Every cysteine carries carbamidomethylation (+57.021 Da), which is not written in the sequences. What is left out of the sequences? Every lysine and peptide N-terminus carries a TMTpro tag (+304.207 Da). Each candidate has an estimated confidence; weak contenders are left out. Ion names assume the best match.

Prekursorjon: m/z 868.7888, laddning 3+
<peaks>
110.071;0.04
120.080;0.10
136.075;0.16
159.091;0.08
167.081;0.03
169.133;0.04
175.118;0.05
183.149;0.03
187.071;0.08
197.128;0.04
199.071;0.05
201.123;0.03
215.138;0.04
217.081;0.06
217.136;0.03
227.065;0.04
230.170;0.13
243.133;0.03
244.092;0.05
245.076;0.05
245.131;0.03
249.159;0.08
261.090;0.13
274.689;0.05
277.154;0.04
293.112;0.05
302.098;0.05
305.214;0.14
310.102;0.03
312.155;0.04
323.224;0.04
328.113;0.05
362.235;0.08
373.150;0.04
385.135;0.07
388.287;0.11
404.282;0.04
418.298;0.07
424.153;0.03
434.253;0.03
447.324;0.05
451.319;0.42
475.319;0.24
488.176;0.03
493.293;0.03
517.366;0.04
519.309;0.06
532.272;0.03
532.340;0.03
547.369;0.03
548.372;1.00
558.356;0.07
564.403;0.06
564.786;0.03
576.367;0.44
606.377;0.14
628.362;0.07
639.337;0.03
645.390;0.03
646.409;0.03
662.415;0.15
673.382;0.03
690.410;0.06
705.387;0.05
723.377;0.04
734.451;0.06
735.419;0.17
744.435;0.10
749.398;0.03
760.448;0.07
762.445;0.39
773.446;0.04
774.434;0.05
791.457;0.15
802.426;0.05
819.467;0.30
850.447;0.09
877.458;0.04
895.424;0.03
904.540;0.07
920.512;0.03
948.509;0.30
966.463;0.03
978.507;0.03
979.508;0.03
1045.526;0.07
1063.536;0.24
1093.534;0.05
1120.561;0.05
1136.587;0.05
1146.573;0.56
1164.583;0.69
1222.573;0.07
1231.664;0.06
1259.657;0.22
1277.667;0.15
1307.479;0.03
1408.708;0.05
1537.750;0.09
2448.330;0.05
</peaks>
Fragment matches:
ion	m/z
Y immonium	136.075
W immonium	159.091
GE internal	187.071
IT-H2O internal	197.128
DT-H2O internal	199.071
IT internal	215.138
DT internal	217.081
LM-CO internal	217.136
ED-H2O internal	227.065
LE internal	243.133
EN internal	244.092
ED internal	245.076
LM internal	245.131
YL-CO internal	249.159
ME internal	261.090
y(2)^2	274.689
YL internal	277.154
EY internal	293.112
GED internal	302.098
intact tag	305.214
b(1)	362.235
WGE internal	373.150
MEY internal	424.153
a(2)	447.324
y(1)	451.319
b(2)	475.319
WGED internal	488.176
y(2)	548.372
b(3)-H2O	558.356
b(3)	576.367
y(3)-NH3	645.390
y(3)	662.415
a(4)	734.451
b(4)-H2O	744.435
b(4)	762.445
y(4)-H2O	773.446
y(4)-NH3	774.434
y(4)	791.457
b(5)	819.467
y(5)	904.540
a(6)	920.512
b(6)	948.509
b(7)-H2O	1045.526
b(7)	1063.536
a(8)	1136.587
b(8)-H2O	1146.573
b(8)	1164.583
b(9)-H2O	1259.657
b(9)	1277.667
b(10)	1408.708
b(11)	1537.750
Possible identities:
* GITWGEDTLMEYLENPK, secure
PTMs: only the fixed ones
Molecular formula: C105[13C]14H184N22[15N]4O36S
Mass error: +0.3 ppm
Intensity explained: 74%
Bonds covered: 16 of 16
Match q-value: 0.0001
From protein: Cytochrome c, somatic (Cycs, P62897)
Residues: 57-73
Measured neutral mass: 2603.345 Da
Order taken from the database: none

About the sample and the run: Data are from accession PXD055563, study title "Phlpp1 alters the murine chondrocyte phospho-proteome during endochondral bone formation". The specimen is from Mus musculus. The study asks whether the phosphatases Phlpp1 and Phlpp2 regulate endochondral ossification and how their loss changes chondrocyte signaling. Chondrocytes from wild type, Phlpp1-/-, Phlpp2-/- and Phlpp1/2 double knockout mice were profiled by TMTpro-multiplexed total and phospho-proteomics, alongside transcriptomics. Recorded for this sample: material: chondrocytes; extract: total protein (unenriched); fraction: 04. Enzymatic digestion was performed using trypsin. The measurements were made on Orbitrap Fusion Lumos.